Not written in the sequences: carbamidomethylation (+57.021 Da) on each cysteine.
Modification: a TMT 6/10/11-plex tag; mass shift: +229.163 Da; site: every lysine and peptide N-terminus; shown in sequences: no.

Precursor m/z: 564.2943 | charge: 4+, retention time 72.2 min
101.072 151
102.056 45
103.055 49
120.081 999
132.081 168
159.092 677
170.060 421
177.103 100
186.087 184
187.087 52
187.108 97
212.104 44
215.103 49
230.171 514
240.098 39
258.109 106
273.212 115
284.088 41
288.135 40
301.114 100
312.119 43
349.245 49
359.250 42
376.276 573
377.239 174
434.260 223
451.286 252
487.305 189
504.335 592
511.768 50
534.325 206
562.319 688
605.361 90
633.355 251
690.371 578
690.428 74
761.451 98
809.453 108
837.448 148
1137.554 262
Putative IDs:
1. FGQAGFNADVQEAWQK 0.99
Calculated monoisotopic mass: 2253.1584 Da
Share of listed intensity explained: 83%
Backbone bonds with an ion: 10 of 15
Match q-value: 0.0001
Protein: Hemoglobin subunit beta-1 (ba1, Q90486)
Location: 119-134
Protein's organism: Danio rerio
Fragment annotation:
101.072 151 immonium Q
102.056 45 immonium E
103.055 49 ?
120.081 999 immonium F
132.081 168 ?
159.092 677 immonium W
170.060 421 ?
177.103 100 ?
186.087 184 internal GQ
187.087 52 ?
187.108 97 internal DV-CO
212.104 44 ?
215.103 49 internal DV
230.171 514 whole tag
240.098 39 internal QE-H2O
258.109 106 internal QE
273.212 115 ?
284.088 41 ?
288.135 40 ?
301.114 100 internal NAD
312.119 43 ?
349.245 49 a1+
359.250 42 y1-NH3+
376.276 573 y1+
377.239 174 b1+
434.260 223 b2+
451.286 252 ?
487.305 189 y2-NH3+
504.335 592 y2+
511.768 50 ?
534.325 206 a3+
562.319 688 b3+
605.361 90 a4+
633.355 251 b4+
690.371 578 b5+
690.428 74 ?
761.451 98 y4+
809.453 108 a6+
837.448 148 b6+
1137.554 262 b9+

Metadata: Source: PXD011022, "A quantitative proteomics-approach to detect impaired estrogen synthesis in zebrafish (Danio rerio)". This one is from Danio rerio. The sample: material: liver; time: 21 days exposure. Protease: trypsin. Spectra were acquired on Q Exactive.